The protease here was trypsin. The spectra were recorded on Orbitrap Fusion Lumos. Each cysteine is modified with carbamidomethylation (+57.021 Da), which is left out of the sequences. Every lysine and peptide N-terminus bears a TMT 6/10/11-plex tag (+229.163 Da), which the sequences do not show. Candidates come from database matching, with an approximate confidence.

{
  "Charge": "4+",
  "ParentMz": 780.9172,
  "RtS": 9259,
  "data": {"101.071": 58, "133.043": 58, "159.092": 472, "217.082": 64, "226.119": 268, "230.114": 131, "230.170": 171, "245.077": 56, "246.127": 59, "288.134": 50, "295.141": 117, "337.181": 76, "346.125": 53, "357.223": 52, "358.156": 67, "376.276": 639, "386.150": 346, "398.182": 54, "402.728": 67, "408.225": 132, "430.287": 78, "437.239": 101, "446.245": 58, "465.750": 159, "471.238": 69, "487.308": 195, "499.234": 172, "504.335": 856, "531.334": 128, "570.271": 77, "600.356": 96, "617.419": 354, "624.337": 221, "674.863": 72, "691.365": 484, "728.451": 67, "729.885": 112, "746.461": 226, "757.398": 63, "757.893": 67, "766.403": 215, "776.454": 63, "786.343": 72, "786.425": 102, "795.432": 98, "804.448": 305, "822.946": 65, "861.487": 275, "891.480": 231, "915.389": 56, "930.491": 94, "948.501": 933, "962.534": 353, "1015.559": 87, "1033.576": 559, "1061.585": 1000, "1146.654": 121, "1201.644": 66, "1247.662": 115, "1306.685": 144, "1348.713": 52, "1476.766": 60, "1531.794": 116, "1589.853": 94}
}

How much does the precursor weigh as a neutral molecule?
Evaluating 4 × (m/z − 1.00728) gives 3119.640 Da.

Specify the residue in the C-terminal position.
Lysine [K].

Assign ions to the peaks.
376.28 y1 +K; 504.34 y2 +Q; 617.42 y3 +L; 746.46 y4 +E; 861.49 y5 +D; 962.53 y6 +T; 1033.58 y7 +A; 1146.65 y8 +I; 1306.69 y9 +C; 1531.79 y11 +PQ; 766.40 y11^2+; 822.95 y12^2+ +L; 430.29 b2 +SI; 531.33 b3 +T; 691.37 b4 +C; 804.45 b5 +I; 891.48 b6 +S; 948.50 b7 +G; 1061.59 b8 +L; 1247.66 b9 +W; 1348.71 b10 +T; 1476.77 b11 +Q; 1589.85 b12 +L; 487.31 y2-17; 728.45 y4-18; 1015.56 y7-18; 757.40 y11-18^2+; 757.89 y11-17^2+; 930.49 b7-18; 776.45 a5; 217.08 TD internal; 226.12 PQ internal; 230.11 TQ internal; 245.08 DE internal; 288.13 WT internal; 346.13 TDE internal; 386.15 PQC internal; 499.23 LPQC internal; 570.27 PQCIA internal; 101.07 imm. Q; 133.04 imm. C(cam); 159.09 imm. W; 230.17 whole tag

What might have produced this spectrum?
SITCISGLWTQLPQCIATDELQK
ID confidence: confident

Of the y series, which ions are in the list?
y1, y2, y3, y4, y5, y6, y7, y8, y9, y11 and y12.

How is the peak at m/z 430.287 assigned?
Peak at m/z 430.287, assigned b2: the first 2 residues (SI), charge 1+.

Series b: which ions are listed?
b2, b3, b4, b5, b6, b7, b8, b9, b10, b11 and b12.

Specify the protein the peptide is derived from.
Sushi domain-containing protein (CFH, A0ABI7ZF47), residues 730 to 752.